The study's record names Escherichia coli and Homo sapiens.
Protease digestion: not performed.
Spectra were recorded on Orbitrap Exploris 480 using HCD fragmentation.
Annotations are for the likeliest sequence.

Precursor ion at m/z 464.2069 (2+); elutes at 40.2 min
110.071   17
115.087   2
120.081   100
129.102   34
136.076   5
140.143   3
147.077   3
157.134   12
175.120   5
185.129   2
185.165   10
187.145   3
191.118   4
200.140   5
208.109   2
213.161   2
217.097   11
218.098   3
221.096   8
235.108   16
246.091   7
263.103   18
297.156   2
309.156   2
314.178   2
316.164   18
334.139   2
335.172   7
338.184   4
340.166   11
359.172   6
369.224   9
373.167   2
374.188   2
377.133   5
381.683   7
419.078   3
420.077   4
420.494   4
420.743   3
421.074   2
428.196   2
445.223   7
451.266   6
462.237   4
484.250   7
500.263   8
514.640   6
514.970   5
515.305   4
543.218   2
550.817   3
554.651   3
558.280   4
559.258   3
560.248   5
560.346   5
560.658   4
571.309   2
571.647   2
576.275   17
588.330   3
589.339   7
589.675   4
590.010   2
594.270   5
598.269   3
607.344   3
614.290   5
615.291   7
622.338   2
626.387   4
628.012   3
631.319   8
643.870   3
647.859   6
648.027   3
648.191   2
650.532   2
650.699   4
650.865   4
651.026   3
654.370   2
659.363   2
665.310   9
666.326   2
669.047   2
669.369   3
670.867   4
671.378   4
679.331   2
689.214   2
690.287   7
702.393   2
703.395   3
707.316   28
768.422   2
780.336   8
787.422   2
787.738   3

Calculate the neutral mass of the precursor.
926.399 Da, where the mass equals 2 times (m/z − 1.00728).

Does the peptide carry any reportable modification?
The answer is no.

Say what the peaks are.
221.096 → y2 +MA
594.270 → y5 +KNM
665.310 → y6 +A
780.336 → y7 +D
263.103 → b2 +FD
334.139 → b3 +A
462.237 → b4 +K
576.275 → b5 +N
707.316 → b6 +M
559.258 → b5-NH3
690.287 → b6-NH3
235.108 → a2
374.188 → int. KNM
377.133 → int. NMM
445.223 → int. AKNM
120.081 → immonium F

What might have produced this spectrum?
FDAKNMMA, probability 0.99

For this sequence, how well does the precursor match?
Error +0.3 ppm vs. calculated m/z 464.2068.

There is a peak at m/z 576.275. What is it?
That's b5 at m/z 576.275, in other words the first 5 residues (FDAKN), charge 1+.